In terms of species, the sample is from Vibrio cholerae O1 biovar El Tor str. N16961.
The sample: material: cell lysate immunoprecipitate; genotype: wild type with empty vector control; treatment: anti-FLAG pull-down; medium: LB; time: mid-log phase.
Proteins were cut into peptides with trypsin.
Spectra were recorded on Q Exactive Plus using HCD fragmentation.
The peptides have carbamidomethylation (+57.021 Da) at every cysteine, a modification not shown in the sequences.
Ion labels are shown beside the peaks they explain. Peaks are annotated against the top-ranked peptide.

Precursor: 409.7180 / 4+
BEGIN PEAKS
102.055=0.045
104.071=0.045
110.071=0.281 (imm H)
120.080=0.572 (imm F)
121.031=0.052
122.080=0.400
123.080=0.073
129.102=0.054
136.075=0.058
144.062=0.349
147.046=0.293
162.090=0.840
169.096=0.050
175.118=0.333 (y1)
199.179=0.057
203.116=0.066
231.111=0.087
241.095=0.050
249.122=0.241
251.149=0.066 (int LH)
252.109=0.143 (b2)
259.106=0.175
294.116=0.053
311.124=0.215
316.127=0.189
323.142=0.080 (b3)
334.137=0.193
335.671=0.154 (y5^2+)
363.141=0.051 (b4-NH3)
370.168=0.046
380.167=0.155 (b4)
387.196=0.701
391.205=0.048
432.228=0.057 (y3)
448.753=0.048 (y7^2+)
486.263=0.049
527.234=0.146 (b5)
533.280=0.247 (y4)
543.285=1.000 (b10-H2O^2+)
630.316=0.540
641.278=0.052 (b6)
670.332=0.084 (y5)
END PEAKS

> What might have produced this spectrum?
NHAGFNVLLHTAWR [very high]